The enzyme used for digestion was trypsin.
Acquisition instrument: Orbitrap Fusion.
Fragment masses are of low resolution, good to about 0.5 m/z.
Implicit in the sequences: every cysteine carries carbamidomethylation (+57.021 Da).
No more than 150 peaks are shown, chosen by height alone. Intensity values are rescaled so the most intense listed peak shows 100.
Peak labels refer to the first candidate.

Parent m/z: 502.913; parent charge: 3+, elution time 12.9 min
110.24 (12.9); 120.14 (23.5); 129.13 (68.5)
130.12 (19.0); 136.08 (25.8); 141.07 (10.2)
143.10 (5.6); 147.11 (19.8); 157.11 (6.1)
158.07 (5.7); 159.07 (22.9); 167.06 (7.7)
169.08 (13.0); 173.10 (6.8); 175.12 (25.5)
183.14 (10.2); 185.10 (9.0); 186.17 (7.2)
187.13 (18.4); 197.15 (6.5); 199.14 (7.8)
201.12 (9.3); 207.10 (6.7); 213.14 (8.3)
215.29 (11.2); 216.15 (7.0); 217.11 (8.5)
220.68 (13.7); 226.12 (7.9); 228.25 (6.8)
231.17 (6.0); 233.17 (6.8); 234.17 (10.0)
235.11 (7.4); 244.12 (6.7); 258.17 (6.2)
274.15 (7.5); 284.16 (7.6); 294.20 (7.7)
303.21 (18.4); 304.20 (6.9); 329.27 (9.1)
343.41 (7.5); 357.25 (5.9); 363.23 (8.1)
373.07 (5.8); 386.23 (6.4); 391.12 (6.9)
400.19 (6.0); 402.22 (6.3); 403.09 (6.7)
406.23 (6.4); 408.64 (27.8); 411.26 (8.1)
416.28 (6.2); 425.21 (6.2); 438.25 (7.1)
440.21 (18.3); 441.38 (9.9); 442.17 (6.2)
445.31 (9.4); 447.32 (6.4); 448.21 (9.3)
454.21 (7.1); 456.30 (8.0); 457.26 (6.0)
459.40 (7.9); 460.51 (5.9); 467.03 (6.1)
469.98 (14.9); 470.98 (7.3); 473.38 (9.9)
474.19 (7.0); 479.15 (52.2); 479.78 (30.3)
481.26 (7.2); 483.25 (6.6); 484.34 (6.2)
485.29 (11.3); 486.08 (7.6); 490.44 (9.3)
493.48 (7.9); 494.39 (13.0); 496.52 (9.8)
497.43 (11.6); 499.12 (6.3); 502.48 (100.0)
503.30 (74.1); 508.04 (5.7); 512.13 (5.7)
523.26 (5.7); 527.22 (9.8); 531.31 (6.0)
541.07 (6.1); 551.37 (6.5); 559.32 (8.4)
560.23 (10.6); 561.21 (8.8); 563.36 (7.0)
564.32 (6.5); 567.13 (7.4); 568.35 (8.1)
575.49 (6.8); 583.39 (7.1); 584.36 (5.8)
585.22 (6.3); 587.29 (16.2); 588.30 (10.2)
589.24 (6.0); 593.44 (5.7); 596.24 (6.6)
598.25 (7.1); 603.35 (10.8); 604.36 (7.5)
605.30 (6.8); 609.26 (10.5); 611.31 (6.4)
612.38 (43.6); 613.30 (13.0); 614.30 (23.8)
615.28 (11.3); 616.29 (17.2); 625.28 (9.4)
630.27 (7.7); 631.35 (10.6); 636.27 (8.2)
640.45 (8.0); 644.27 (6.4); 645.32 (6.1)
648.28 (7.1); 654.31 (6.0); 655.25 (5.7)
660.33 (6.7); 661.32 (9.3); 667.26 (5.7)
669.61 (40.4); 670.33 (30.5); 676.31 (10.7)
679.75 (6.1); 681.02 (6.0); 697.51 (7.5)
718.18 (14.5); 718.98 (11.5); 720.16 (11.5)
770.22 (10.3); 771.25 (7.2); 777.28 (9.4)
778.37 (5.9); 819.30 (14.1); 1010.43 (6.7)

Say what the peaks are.
479.15 b5-H2O or y12^3, 612.38 y10^2, 669.61 y11^2, 408.64 y10^3, 136.08 immonium Y, 175.12 y1, 120.14 immonium F, 303.21 y3, 440.21 y4, 587.29 y5, 169.08 b2, 284.16 b3, 1010.43 y8

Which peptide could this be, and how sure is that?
{"APDGRPYYFHAGR": "99%"}

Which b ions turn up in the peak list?
b2 and b3.

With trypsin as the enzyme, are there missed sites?
The peptide contains none.

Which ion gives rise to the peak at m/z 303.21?
The peak at m/z 303.21 comes from y3, that is, the last 3 residues (AGR), charge 1+.

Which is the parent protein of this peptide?
Uncharacterized protein, isoform C (CG31367, A0A0B4KFB8, Drosophila melanogaster), residues 302 to 314; number of other genes with the same peptide: 1.